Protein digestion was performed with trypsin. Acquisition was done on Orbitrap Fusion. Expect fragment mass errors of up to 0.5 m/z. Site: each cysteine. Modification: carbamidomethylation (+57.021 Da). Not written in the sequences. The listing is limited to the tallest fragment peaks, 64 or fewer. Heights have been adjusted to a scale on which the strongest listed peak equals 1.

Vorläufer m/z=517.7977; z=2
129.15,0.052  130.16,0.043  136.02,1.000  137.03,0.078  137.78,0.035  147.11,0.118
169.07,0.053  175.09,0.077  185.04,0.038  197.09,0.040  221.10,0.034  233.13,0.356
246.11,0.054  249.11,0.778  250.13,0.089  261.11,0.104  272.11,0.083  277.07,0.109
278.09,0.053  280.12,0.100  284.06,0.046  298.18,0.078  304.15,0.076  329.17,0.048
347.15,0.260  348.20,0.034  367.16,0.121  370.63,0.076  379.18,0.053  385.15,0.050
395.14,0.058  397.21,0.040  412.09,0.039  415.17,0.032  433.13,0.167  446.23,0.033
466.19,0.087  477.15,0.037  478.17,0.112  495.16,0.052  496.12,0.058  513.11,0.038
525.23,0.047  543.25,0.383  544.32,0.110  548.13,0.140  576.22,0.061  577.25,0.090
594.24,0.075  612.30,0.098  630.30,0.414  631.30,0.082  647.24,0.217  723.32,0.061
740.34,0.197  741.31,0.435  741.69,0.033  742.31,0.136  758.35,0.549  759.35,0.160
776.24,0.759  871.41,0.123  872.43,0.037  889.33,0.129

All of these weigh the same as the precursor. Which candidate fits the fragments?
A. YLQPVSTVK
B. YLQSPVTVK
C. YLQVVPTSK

Candidate B, YLQSPVTVK.

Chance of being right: 99%
Peak labels: [(249.11, "a2"), (758.35, "y7"), (741.31, "y7-NH3"), (630.30, "y6"), (543.25, "y5"), (347.15, "y3"), (740.34, "y7-H2O"), (759.35, "y7 isotope"), (871.41, "y8"), (147.11, "y1"), (544.32, "y5 isotope"), (277.07, "b2"), (612.30, "y6-H2O"), (272.11, "y5++"), (631.30, "y6 isotope"), (246.11, "y2"), (329.17, "y3-H2O"), (525.23, "y5-H2O"), (872.43, "y8 isotope"), (446.23, "y4")]